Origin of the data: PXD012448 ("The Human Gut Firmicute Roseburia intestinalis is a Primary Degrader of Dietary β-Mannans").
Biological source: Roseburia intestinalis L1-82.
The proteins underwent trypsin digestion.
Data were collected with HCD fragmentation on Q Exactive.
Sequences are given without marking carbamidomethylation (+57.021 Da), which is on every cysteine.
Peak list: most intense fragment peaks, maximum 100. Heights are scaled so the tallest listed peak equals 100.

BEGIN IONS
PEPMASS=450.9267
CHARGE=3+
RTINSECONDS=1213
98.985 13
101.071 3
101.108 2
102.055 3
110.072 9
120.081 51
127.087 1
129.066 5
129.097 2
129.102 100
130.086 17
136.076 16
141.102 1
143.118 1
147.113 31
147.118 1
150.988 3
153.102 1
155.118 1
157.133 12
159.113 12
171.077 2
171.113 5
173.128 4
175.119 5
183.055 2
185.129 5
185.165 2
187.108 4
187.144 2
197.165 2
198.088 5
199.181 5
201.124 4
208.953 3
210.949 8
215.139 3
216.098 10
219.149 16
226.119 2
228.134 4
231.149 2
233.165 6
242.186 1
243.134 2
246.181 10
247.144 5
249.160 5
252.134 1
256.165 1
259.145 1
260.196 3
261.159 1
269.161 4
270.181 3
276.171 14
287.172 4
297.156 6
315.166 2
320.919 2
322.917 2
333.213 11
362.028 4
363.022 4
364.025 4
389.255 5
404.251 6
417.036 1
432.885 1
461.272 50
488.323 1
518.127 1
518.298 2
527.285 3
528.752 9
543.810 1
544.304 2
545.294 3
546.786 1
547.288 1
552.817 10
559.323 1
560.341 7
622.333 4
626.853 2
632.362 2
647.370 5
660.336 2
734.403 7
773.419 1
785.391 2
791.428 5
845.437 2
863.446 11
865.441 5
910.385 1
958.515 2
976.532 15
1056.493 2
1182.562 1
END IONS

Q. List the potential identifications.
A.
1. VFKIESSVGASVK [0.99]

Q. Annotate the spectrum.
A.
129.102: y1-H2O
120.081: Imm-F
461.272: y5
147.113: y1
130.086: y1-NH3
219.149: a2
976.532: y10
276.171: internal FK
159.113: internal SV-CO
333.213: y3
863.446: y9
246.181: y2
216.098: internal GAS
552.817: y11^2
560.341: y6
734.403: y8
404.251: y4
198.088: internal GAS-H2O
389.255: internal FKI
247.144: b2
791.428: b7
129.066: internal GA
647.370: y7
228.134: internal VGA
187.108: internal SV
215.139: internal IE-CO
101.071: internal GA-CO
102.055: Imm-E
243.134: internal IE
544.304: y11-NH3^2
845.437: y9-H2O
315.166: internal SVGA
518.298: internal FKIE
101.108: Imm-K
958.515: y10-H2O
488.323: b4
242.186: internal KI
543.810: y11-H2O^2
773.419: b7-H2O

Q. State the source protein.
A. Biotin-requiring enzyme (RIL182_02106, C7GDI7), residues 64 to 76.

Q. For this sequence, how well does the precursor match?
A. The theoretical m/z is 450.9258, which gives an error of +2.1 ppm.

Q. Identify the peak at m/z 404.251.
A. Ion: y4. m/z: 404.251. Corresponds to the last 4 residues (ASVK), charge 1+.

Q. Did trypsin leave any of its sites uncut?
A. Missed sites: 1, after K3.